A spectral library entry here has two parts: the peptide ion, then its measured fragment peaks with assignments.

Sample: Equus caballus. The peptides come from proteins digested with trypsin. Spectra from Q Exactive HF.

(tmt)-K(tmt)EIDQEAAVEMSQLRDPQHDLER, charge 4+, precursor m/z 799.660
110.072; 16% "imm(H)"
112.087; 4% "imm(R-NH3)"
158.092; 4% "y1-NH3"
175.119; 45% "y1"
229.118; 4% "internal ID"
230.170; 22% "whole tag"
248.180; 10%
253.093; 7% "internal HD"
280.220; 6%
294.217; 4% "b1++"
344.741; 14%
358.738; 32% "b2++"
376.275; 4%
401.283; 7%
415.280; 10% "b3++"
417.245; 49% "y3"
436.802; 6%
472.293; 11%
472.794; 100% "b4++"
478.204; 6% "internal DPQH"
522.826; 6%
532.272; 7% "y4"
536.824; 16% "b5++"
587.348; 14%
600.844; 4%
601.345; 44% "b6++"
622.866; 4%
636.863; 42% "b7++"
669.332; 6% "y5"
671.882; 4%
672.382; 47% "b8++"
695.857; 5%
720.330; 4% "internal PQHDLE"
721.916; 16% "b9++"
729.732; 4% "b15+++"
731.350; 5%
744.081; 5%
768.075; 26% "b16+++"
786.437; 23% "b10++"
787.455; 7%
790.417; 9%
795.164; 4% "precursor-H2O++++"
795.412; 11% "precursor-NH3++++"
795.661; 11% "precursor-NH3++++ isotope"
812.895; 13% "y13++"
860.392; 6%
877.416; 10% "y14++"
894.442; 93% "y7"
926.951; 6% "y15++"
927.141; 5% "b20+++"
944.581; 9% "b4"
962.470; 8% "y16++"
997.988; 11% "y17++"
1009.467; 5% "y8"
1013.178; 8%
1013.512; 20%
1030.495; 4%
1062.508; 4% "y18++"
1072.547; 5%
1073.046; 9%
1101.534; 6%
1118.028; 7% "y19-NH3++"
1126.538; 11% "y19++"
1358.634; 8%
Estimated probability: 0.99